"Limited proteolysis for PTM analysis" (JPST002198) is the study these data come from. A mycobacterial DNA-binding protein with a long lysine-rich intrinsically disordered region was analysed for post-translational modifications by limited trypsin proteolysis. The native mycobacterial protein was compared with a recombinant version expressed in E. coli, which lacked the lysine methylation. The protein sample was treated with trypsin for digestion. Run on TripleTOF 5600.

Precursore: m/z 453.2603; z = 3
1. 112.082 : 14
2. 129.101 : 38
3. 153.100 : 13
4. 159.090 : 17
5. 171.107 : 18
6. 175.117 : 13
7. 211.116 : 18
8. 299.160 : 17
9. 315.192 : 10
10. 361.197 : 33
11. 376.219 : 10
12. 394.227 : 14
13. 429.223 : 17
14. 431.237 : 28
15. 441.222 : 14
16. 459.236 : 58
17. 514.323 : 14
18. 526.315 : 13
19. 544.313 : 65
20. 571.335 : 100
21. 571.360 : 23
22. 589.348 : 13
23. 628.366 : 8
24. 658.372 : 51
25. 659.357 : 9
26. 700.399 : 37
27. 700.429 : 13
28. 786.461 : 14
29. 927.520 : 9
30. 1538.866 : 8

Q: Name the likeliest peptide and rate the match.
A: ARSGSIKSPIWR
Chance of being right: 99%

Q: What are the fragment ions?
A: 159.090: Imm-W, 175.117: y1, 211.116: b2-NH3, 361.197: y2, 394.227: b8++, 431.237: a5, 441.222: b5-H2O, 459.236: b5, 571.335: y4, 658.372: y5, 700.399: b7, 786.461: y6

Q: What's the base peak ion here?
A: m/z 571.335 is y4: the last 4 residues (PIWR), charge 1+.

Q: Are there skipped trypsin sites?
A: 2 found, after R2 and K7.